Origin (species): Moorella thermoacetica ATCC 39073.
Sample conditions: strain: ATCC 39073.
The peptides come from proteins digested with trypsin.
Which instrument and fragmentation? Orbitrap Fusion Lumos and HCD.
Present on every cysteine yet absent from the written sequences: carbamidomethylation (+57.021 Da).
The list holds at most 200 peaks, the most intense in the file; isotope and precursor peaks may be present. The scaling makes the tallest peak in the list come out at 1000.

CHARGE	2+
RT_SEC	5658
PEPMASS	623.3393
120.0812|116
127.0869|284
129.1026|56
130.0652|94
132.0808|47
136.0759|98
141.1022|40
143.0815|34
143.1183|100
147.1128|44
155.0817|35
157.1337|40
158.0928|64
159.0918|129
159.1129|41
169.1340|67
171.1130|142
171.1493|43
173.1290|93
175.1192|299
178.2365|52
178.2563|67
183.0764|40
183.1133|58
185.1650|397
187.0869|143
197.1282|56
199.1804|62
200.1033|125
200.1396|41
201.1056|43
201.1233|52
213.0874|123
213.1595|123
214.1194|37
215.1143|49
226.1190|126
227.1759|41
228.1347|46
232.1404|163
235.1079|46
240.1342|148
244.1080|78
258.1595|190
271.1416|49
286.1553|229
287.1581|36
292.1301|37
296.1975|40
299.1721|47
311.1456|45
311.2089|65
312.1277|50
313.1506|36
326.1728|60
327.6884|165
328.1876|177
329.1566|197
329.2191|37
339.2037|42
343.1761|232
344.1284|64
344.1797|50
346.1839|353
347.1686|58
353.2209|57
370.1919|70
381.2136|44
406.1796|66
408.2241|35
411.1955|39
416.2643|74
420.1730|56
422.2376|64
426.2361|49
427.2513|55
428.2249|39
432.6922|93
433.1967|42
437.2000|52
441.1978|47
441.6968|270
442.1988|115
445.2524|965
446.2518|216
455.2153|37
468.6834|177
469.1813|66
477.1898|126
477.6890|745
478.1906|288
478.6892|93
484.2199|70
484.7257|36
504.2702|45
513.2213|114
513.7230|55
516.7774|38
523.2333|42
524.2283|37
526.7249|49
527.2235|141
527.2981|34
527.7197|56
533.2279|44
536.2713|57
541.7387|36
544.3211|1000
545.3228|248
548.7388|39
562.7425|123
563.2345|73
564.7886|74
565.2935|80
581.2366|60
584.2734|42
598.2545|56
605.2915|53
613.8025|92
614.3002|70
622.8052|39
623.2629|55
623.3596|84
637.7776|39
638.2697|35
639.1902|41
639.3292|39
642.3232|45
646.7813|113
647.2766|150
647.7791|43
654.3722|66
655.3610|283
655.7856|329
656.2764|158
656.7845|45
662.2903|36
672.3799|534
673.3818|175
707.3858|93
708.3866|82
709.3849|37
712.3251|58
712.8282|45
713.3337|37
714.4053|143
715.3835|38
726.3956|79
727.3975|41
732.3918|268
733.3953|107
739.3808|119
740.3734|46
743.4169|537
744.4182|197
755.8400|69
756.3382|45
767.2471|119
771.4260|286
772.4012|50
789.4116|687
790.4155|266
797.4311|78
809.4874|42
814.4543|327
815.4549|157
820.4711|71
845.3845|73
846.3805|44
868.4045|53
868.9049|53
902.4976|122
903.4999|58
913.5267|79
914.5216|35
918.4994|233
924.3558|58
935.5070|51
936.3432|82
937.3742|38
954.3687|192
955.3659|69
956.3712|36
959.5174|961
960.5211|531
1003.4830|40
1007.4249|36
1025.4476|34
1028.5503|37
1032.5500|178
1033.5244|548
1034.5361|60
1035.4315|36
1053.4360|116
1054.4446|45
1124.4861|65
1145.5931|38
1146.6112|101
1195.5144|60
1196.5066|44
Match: VWGIGPVVMMR at M+1 - very likely
Modifications: none
Elemental formula: C57H93N15O12S2
Matched intensity: 19%
Bond coverage: 8 of 10
Measured neutral mass: 1244.664 Da (M+1 peak)
Assignments: y1-NH3 = 158.0928, immonium W = 159.0918, y1 = 175.1192, a2 = 258.1595, b2 = 286.1553, b2 M+1 = 287.1581, b3 = 343.1761, b3 M+1 = 344.1797, y3-NH3 = 420.1730, y3 = 437.2000, y4 = 536.2713, y10-NH3++ = 564.7886, y10-NH3++ M+1 = 565.2935, y6 = 732.3918, y6 M+1 = 733.3953, y7 = 789.4116, y7 M+1 = 790.4155, y8 = 902.4976, y8 M+1 = 903.4999, y9 = 959.5174, y9 M+1 = 960.5211, y10 = 1145.5931